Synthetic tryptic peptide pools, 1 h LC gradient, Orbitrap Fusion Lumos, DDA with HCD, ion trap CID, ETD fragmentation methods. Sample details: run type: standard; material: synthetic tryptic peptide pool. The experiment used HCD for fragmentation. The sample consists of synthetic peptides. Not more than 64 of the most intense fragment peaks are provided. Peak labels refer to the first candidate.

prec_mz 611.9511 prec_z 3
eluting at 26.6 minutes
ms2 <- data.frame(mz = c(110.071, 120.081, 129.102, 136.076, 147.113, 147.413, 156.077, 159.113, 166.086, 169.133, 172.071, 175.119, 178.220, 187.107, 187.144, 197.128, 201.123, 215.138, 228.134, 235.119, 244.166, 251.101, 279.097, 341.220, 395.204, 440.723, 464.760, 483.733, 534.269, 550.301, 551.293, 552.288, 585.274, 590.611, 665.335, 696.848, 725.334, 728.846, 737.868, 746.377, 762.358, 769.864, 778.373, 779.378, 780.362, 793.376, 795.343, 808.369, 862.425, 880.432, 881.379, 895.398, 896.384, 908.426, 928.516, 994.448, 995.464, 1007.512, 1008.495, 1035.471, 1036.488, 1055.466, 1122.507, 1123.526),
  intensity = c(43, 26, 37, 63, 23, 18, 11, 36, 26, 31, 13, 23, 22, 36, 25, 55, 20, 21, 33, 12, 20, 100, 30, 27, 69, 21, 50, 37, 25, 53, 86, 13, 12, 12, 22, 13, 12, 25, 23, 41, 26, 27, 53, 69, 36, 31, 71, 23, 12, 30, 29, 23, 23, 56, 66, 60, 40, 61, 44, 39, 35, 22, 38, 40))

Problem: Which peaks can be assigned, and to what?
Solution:
- 175.12: y1 +R
- 395.20: y3 +GY
- 551.29: y5 +GV
- 665.34: y6 +N
- 779.38: y7 +N
- 728.85: y12 2+
- 778.37: y13 2+ +V
- 279.10: b2 +DY
- 534.27: b4 +VR
- 795.34: b6 +TC[Carbamidomethyl]
- 908.43: b7 +I
- 1055.47: b8 +M[Oxidation]
- 762.36: y7-NH3
- 862.43: y8-CH4SO
- 696.85: y12-CH4SO 2+
- 746.38: y13-CH4SO 2+
- 769.86: y13-NH3 2+
- 251.10: a2
- 880.43: a7
- 590.61: parent-CH4SO 3+
- 136.08: Y immonium
- 552.29: y5 iso1

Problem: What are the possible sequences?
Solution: DYVRTC[Carbamidomethyl]IM[Oxidation]NNGVGYR, 99%

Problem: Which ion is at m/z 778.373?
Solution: The peak at m/z 778.373 is assigned to y13 2+, which represents the last 13 residues (VRTCIMNNGVGYR), charge 2+.

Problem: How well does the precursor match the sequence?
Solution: With a calculated m/z of 611.9505, the error comes to +0.9 ppm.

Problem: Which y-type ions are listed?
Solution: y1, y3, y5, y6, y7, y12 and y13.

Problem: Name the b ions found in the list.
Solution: b2, b4, b6, b7 and b8.